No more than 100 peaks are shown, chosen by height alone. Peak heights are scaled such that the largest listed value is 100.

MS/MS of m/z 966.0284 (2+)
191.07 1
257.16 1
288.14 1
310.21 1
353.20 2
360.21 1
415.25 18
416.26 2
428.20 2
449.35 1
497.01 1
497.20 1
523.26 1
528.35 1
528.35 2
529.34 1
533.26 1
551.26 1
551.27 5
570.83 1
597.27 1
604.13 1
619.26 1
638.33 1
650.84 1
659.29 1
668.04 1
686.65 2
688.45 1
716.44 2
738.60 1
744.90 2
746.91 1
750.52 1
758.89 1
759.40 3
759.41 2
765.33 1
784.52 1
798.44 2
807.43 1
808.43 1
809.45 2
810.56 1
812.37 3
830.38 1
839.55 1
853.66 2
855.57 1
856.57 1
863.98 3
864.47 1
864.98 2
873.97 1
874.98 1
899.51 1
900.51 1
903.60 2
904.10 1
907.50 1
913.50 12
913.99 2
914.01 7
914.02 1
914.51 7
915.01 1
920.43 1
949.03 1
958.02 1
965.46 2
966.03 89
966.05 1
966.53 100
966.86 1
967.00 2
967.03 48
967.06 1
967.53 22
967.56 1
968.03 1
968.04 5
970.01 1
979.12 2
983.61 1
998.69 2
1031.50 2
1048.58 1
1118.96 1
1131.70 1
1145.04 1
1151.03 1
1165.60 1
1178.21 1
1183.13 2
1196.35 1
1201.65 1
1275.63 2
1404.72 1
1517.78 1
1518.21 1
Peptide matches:
  GKMAYSYFQAKKIPIVS 99%
Molecular formula: C91H143N21O23S | Calculated mass: 1930.0386 Da | Precursor error: +1.9 ppm | Taxon: Mus musculus | Measured neutral mass: 1930.042 Da | Order not fixed by the main ion series: G1-Y5, S6-F8
Assigned peaks:
415.25 → y4
528.35 → y5
784.52 → y7
855.57 → y8
983.61 → y9
551.26 → b5
1275.63 → b11
758.89 → b13²⁺
807.43 → b14²⁺
863.98 → b15²⁺
913.50 → b16²⁺
533.26 → b5-H2O
798.44 → b14-H2O²⁺
966.03 → precursor²⁺
416.26 → y4 13C
856.57 → y8 13C
914.01 → b16²⁺ 13C
914.51 → b16²⁺ 13C2
915.01 → b16²⁺ 13C3
966.53 → precursor²⁺ 13C
967.03 → precursor²⁺ 13C2
967.53 → precursor²⁺ 13C3

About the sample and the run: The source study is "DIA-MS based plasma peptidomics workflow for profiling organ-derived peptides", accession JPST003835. organism=Mus musculus. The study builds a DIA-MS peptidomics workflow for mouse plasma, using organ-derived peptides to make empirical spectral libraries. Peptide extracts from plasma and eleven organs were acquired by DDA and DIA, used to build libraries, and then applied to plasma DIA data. Sample conditions: material: kidney; extract: endogenous peptide extract. Prep note: protease digestion skipped. Acquisition instrument: timsTOF HT.